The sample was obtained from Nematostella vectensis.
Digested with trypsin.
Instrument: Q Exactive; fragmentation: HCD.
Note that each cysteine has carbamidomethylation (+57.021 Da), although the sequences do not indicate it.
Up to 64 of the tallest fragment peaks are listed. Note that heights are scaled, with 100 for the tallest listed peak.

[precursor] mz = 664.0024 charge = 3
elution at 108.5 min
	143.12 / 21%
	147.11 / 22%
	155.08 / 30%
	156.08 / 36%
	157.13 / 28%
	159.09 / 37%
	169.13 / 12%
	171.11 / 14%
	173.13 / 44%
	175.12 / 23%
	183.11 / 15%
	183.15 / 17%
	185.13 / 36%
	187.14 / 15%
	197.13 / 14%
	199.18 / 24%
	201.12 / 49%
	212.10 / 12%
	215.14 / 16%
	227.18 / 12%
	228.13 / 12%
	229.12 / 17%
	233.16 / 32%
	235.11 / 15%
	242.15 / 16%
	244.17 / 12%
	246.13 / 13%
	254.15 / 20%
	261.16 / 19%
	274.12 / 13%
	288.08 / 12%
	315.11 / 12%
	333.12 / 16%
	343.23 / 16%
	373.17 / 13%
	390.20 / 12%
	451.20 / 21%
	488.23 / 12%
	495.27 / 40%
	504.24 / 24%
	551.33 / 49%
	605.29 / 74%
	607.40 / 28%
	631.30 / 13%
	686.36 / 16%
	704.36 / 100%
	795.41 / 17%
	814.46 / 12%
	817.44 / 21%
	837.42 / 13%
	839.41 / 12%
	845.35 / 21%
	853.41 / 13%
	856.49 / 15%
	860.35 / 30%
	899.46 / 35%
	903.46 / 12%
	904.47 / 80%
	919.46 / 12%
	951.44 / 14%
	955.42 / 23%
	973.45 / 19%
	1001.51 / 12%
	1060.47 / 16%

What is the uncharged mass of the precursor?
Mass (neutral) 1988.985 Da, computed as (m/z − 1.00728) × 3.

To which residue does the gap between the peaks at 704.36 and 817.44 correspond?
With a residue mass of 113.08, leucine or isoleucine (L/I) matches the gap of 113.08.

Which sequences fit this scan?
{"ATCLGQGGDLLSIVTNNEK": "99%"}

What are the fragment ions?
y6 704.36
y8 904.47
y5 605.29
b9 860.35
b2-H2O 155.08
y4 504.24
b10-H2O 955.42
y1 147.11
y7 817.44
b10 973.45
b3 333.12
y3-NH3 373.17
b3-H2O 315.11
y3 390.20

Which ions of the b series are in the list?
b3, b9 and b10.